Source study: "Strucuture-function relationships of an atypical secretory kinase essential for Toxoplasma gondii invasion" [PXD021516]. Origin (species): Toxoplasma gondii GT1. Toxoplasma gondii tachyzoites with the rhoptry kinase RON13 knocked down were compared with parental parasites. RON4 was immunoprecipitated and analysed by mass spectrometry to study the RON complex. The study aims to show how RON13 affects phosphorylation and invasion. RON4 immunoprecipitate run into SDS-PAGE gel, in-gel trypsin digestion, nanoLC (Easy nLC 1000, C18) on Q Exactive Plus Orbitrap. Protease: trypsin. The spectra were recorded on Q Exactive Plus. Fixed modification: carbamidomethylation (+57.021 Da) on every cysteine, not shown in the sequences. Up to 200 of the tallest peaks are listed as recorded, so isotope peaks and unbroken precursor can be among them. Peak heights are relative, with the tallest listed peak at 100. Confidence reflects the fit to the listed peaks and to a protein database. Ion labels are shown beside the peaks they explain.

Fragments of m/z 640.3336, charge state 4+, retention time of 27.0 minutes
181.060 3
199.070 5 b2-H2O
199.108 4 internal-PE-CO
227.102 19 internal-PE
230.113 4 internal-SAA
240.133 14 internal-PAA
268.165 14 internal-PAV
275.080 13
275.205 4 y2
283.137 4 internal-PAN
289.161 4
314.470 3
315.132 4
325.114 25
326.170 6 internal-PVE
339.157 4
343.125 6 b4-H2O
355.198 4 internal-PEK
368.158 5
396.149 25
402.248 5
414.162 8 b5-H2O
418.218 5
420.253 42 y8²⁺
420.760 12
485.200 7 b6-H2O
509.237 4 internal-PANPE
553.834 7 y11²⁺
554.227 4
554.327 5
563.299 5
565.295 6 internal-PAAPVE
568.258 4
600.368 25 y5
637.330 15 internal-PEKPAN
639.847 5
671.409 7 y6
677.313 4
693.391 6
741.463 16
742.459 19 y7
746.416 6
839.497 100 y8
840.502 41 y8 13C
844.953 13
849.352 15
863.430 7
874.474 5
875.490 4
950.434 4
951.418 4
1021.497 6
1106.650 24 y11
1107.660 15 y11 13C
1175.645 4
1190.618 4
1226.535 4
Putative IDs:
- ESGSAASPEKPANPEPAVPAAPVEKK, 0.60
Neutral mass: 2557.305 Da